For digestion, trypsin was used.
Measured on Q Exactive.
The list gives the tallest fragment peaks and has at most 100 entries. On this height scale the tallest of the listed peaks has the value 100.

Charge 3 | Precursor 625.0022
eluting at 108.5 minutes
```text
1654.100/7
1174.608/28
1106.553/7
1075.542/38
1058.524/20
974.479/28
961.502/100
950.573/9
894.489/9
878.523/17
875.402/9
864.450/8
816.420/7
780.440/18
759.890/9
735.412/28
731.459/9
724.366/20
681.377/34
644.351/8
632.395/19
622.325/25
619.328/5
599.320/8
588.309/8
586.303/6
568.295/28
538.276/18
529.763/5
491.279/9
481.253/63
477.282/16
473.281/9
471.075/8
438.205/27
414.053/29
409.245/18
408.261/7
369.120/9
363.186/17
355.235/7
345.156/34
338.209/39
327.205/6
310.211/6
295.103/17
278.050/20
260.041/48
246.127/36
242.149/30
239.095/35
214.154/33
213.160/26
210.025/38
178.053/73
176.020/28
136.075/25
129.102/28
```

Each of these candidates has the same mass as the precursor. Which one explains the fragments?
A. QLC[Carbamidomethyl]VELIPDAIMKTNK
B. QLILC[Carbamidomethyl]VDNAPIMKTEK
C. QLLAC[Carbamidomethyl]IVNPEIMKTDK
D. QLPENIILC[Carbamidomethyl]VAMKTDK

The answer is C, QLLAC[Carbamidomethyl]IVNPEIMKTDK. Ion types: b and y; matched: 2 for A, 4 for B, 17 for C and 5 for D.

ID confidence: high
Fragment matches: 129.10 = y1-H2O+; 213.16 = internal-IV; 214.15 = a2+; 242.15 = b2+; 327.21 = internal-IVN; 338.21 = b3-NH3+; 345.16 = internal-LAC[Carbamidomethyl]; 355.24 = b3+; 363.19 = y3+; 408.26 = b4-H2O+; 409.25 = b4-NH3+; 481.25 = y8++; 491.28 = y4+; 529.76 = y9-NH3++; 538.28 = y9++; 568.30 = b5-H2O+; 586.30 = b5+; 599.32 = internal-PEIMK; 619.33 = precursor-NH3+++; 622.33 = y5+; 644.35 = y11++; 681.38 = b6-H2O+; 724.37 = y12++; 735.41 = y6+; 759.89 = y13++; 780.44 = b7-H2O+; 816.42 = y14++; 864.45 = y7+; 894.49 = b8-H2O+; 961.50 = y8+; 1058.52 = y9-NH3+; 1075.54 = y9+; 1174.61 = y10+